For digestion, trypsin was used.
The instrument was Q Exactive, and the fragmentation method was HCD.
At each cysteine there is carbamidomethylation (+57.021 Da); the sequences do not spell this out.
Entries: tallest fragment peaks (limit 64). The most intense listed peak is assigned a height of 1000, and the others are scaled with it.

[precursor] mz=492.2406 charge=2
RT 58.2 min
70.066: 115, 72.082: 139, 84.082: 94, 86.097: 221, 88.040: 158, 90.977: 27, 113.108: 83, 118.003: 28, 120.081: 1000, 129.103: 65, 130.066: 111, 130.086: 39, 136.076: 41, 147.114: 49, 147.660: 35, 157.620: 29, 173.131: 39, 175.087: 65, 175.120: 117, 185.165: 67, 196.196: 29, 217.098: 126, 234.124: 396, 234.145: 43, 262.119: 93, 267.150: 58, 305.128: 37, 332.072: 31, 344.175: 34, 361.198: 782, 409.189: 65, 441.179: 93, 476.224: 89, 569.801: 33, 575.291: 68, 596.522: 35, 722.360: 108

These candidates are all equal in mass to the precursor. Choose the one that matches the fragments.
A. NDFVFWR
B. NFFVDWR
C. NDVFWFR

B fits best. Count of matched b and y ions: 2 for A, 7 for B and 1 for C.

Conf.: almost certain, 99%
Peak assignments: 72.082: imm. V | 88.040: imm. D | 120.081: imm. F | 175.120: y1 | 234.124: a2 | 262.119: b2 | 344.175: y2-NH3 | 361.198: y2 | 409.189: b3 | 476.224: y3 | 575.291: y4 | 722.360: y5